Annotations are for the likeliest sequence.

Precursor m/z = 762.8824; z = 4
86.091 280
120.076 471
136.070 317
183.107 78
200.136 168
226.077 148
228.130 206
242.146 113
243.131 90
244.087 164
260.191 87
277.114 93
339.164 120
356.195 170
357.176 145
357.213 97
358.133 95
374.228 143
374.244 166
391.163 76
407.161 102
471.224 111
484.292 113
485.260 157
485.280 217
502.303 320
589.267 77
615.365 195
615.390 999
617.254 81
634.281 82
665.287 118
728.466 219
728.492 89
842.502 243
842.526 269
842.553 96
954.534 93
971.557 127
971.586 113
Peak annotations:
| m/z | ion |
|---|---|
| 200.136 | a2+ |
| 228.130 | b2+ |
| 356.195 | int(IQN) |
| 357.176 | int(ELN) |
| 357.213 | y3-NH3+ |
| 374.244 | y3+ |
| 391.163 | int(FEN) |
| 407.161 | int(NEY) |
| 471.224 | b4+ |
| 484.292 | y4-H2O+ |
| 485.280 | y4-NH3+ |
| 502.303 | y4+ |
| 615.390 | y5+ |
| 617.254 | b5-NH3+ |
| 634.281 | b5+ |
| 728.466 | y6+ |
| 842.502 | y7+ |
| 954.534 | y8-NH3+ |
| 971.557 | y8+ |
Rank 1: LNNEYLELNYKEDEYFENIIQNLK
Estimated probability: 90%
Share of listed intensity explained: 53%
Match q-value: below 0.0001
Neutral mass: 3047.500 Da
Order taken from the database: L1-N2, N3-E4, L6-F16, N22-K24

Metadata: The origin of the sample is Homo sapiens. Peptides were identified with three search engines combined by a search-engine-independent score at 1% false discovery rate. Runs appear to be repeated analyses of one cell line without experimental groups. Protease used: trypsin. Instrument of acquisition: TripleTOF 5600.